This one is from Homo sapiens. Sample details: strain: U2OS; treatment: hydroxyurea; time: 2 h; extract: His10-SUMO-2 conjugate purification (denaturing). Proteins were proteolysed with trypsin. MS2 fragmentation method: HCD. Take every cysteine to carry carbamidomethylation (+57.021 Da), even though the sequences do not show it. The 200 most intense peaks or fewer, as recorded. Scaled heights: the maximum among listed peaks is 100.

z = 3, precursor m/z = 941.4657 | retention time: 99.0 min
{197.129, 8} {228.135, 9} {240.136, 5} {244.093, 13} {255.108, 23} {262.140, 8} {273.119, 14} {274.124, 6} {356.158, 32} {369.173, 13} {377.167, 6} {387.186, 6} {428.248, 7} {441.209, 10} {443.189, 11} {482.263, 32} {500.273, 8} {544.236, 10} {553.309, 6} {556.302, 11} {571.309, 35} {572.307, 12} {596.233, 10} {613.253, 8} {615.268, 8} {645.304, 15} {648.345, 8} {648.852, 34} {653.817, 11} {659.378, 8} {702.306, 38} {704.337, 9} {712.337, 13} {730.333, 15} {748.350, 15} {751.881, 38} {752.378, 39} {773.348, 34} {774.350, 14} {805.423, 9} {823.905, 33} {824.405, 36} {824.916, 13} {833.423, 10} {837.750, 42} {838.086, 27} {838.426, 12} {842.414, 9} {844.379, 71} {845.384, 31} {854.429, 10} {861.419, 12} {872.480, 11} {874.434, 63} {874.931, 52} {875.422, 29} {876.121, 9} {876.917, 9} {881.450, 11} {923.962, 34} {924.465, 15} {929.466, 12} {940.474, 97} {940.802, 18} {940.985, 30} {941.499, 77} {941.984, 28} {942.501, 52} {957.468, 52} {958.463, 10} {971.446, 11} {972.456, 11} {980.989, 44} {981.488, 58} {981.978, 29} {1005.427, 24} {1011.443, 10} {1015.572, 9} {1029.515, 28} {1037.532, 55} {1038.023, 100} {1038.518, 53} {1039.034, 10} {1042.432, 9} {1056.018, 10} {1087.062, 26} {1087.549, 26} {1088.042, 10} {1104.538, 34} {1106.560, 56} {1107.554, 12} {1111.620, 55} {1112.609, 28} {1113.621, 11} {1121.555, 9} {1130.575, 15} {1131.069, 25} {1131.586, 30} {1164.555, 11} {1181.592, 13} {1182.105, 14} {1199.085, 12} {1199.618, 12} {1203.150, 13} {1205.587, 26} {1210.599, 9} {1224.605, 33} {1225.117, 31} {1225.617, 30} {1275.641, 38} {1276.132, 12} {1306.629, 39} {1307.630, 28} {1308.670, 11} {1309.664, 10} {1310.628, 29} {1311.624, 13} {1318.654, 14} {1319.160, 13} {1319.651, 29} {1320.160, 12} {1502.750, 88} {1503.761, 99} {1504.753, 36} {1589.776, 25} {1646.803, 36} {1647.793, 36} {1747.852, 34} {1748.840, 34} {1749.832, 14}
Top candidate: NASTSTSVINVTGSPVTTFLAASTHDDK selected as M+1 85%; else NASTSTSVIN[+0.9840]VTGSPVTTFLAASTHDDK 5%
Either deamidation, or the instrument picked a heavier isotope.
Matched intensity: 52%
Bond coverage: 22 of 27
Organism: Homo sapiens
Observed mass: 2821.375 Da (M+1 peak)
Order taken from the database: N1-A2, S5-T6, P15-V16, T24-H25, D27-K28
Ions assigned (best match):
197.129 internal-PV
228.135 internal-IN
255.108 b3-H2O
262.140 y2
273.119 b3
274.124 b3 M+1
356.158 b4-H2O
377.167 y3
428.248 internal-INVT
443.189 b5-H2O
544.236 b6-H2O
615.268 y5
645.304 y12-NH3++
653.817 y12++
659.378 internal-PVTTFL
702.306 y6
730.333 b8-H2O
748.350 b8
751.881 y14++
752.378 y14++ M+1
773.348 y7
774.350 y7 M+1
823.905 y16++
824.405 y16++ M+1
844.379 y8
845.384 y8 M+1
861.419 b9
874.434 y17++
874.931 y17++ M+1
923.962 y18++
924.465 y18++ M+1
957.468 y9
958.463 y9 M+1
972.456 y19-NH3++
980.989 y19++
981.488 y19++ M+1
1037.532 y20++
1087.062 y21++
1104.538 y10
1121.555 y22-H2O++
1130.575 y22++
1131.069 y22++ M+1
1205.587 y11
1224.605 y24++
1225.117 y24++ M+1
1225.617 y24++ M+2
1306.629 y12
1307.630 y12 M+1
1318.654 y26++
1319.160 y26++ M+1
1319.651 b14
1502.750 y14
1503.761 y14 M+1
1504.753 y14 M+2
1589.776 y15
1646.803 y16
1647.793 y16 M+1
1747.852 y17